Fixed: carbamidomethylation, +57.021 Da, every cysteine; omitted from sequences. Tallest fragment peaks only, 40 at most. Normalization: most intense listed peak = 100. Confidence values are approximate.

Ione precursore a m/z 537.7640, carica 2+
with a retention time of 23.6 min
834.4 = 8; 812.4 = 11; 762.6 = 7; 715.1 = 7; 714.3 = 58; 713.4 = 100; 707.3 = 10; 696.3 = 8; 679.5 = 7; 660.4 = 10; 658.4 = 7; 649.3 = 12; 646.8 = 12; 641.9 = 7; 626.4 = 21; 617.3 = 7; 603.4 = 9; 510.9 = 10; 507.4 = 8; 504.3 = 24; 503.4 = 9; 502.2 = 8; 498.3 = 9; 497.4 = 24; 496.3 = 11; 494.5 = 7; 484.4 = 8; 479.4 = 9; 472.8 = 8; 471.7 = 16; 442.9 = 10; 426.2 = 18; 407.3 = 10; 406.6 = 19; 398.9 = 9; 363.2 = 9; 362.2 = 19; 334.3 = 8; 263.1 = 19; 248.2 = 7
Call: [Formyl]-YAVSEAAAHK
Conf.: 85%
Close rivals: something unlisted, 15%
Modified residues: formylation on the N-terminus | Molecular formula: C47H71N13O16 | Matched intensity: 56% | Bonds covered: 5 of 9 | Source protein: Ficolin-3 (FCN3, O75636) | Location: 267-276 | Observed mass: 1073.513 Da
Interpreted peaks:
263.1	b2
334.3	a3
362.2	b3
406.6	y8++
426.2	y4
497.4	y5
498.3	y5 M+1
626.4	y6
649.3	b6
696.3	y7-NH3
713.4	y7
714.3	y7 M+1
812.4	y8

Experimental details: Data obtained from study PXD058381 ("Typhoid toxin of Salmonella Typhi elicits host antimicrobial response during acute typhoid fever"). Taxonomy: Homo sapiens. Sample details: material: blood plasma, immunodepleted of 14 abundant proteins. Peptides were produced with trypsin as the protease. The fragmentation method was CID, and the measurements were made on LTQ Orbitrap Elite. Fragment m/z values are accurate only to about 0.5.